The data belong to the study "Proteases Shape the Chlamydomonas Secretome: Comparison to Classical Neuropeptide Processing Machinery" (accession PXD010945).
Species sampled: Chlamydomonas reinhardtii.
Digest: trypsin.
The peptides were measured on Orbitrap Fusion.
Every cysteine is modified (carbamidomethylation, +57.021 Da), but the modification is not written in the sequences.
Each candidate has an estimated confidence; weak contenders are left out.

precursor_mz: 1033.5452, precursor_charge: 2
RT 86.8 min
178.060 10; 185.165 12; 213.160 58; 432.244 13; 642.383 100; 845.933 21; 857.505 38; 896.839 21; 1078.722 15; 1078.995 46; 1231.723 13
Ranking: {"VLVSDM[Oxidation]SSNFISKPIDVAK": "90%"}
Elemental formula: C91H152N22O30S
Calculated mass: 2065.0765 Da
Explained intensity: 68%
Protein: Phosphoserine aminotransferase (CHLRE_07g331550v5, A8IH03)
Position in protein: 210-228
Taxon: Chlamydomonas reinhardtii
Observed mass: 2065.076 Da
Residues the ladder does not order: V1-L2, V3-S8, N9-I11, S12-K13, P14-I15, D16-K19
Assignments: 642.38 [y6], 213.16 [b2], 857.51 [y8], 432.24 [y4], 1231.72 [y11], 185.17 [a2]